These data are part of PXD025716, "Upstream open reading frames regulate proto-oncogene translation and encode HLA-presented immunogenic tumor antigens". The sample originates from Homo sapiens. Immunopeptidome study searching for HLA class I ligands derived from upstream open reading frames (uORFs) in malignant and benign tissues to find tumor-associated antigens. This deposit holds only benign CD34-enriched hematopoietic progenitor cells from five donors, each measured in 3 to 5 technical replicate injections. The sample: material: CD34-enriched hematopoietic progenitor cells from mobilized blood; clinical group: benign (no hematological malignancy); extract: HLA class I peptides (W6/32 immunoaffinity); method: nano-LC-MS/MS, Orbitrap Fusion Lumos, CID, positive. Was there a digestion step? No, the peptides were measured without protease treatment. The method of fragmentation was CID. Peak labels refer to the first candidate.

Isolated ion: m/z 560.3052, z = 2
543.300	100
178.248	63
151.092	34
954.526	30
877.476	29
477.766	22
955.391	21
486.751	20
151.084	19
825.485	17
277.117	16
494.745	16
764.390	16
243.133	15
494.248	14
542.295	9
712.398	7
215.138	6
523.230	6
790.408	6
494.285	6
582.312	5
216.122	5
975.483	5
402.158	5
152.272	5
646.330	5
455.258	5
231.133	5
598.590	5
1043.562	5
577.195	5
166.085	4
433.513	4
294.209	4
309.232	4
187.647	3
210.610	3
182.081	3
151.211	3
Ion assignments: 166.085 -> y1 +F, 764.390 -> y6, 877.476 -> y7 +I, 243.133 -> b2 +IE, 712.398 -> b6, 825.485 -> b7 +L, 954.526 -> b8 +E, 477.766 -> b8++, 277.117 -> y2-H2O, 215.138 -> a2
Suggested sequence: IEINNKLEF (99%)
Mods: none | Error: -1.2 ppm | Matched intensity: 29% | Cleavages seen: 5 of 8 | Protein: Interleukin-1 beta (IL1B, P01584) | Protein positions: 220-228 | Protein's organism: Homo sapiens | Precursor neutral mass: 1118.596 Da | Order not shown by the fragments: I1-E2, N4-K6